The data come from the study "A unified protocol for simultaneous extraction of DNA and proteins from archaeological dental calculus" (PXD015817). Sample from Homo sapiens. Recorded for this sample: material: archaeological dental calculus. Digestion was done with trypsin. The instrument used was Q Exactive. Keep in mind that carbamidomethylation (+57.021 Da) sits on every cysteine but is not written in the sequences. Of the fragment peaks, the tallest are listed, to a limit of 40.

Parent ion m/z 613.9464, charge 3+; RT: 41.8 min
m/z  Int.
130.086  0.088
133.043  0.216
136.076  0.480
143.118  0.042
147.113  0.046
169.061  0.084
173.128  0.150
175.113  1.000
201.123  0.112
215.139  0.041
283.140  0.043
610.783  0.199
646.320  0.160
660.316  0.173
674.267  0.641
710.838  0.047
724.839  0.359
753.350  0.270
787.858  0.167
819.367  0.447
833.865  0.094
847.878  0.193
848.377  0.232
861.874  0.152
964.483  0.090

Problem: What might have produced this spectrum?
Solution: CQNRDVRQYVQ(deam)GCGV
Confidence: probable

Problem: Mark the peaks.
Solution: 674.267 is b5; 136.076 is Imm-Y; 724.839 is b11^2; 753.350 is b12^2; 133.043 is a1; 610.783 is b9^2; 660.316 is b10^2; 861.874 is b14^2; 710.838 is y12-NH3^2

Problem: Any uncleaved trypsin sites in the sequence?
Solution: Uncut after R4 and R7; total 2.

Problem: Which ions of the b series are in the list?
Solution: b5, b9, b10, b11, b12 and b14.

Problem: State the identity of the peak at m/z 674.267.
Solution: The signal at m/z 674.267 is annotated b5: the first 5 residues (CQNRD), charge 1+.

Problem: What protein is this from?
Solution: Lysozyme C (LYZ, P61626), residues 134 to 148.